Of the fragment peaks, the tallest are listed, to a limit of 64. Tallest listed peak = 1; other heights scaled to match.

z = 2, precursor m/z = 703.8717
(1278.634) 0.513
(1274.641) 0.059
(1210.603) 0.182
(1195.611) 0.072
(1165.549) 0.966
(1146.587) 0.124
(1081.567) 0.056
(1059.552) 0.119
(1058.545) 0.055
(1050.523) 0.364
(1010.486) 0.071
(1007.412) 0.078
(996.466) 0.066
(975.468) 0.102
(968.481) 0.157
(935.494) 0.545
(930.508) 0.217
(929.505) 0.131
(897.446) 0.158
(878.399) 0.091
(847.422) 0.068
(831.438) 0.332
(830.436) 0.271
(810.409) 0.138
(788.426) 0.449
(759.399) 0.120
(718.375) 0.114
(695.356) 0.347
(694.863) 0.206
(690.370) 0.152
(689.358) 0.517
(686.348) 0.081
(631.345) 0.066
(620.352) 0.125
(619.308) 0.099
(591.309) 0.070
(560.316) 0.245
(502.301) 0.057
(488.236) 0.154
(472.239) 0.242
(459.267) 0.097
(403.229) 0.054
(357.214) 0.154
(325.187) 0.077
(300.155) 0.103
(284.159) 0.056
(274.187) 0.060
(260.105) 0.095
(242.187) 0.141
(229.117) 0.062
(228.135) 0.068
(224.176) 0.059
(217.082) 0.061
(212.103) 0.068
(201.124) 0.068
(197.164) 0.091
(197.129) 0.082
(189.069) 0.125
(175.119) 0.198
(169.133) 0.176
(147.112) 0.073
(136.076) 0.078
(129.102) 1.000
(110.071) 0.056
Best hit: KLDDFVETGNIR - 99%
Mods: none
Precursor error: +6.2 ppm
Intensity explained: 50%
Bonds covered: 9 of 11
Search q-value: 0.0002
Protein's organism: Rattus norvegicus
Neutral mass: 1405.729 Da
Explained peaks: 175.12: y1, 201.12: internal LD-28, 224.18: b2-18, 228.14: internal NI, 229.12: internal LD, 242.19: b2, 357.21: b3, 459.27: y4, 472.24: b4, 560.32: y5, 619.31: b5, 689.36: y6, 694.86: precursor-18^2, 695.36: precursor-17^2, 718.38: b6, 788.43: y7, 847.42: b7, 935.49: y8, 1050.52: y9, 1165.55: y10, 1278.63: y11

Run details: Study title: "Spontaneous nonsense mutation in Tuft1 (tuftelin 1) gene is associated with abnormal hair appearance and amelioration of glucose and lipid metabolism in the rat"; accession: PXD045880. Sample from Rattus norvegicus. Conditions of this sample: strain: BXH6 recombinant inbred; material: liver; genotype: wild type. Digested with trypsin. Mass spectrometer: Orbitrap Exploris 480. Fragmentation method: HCD.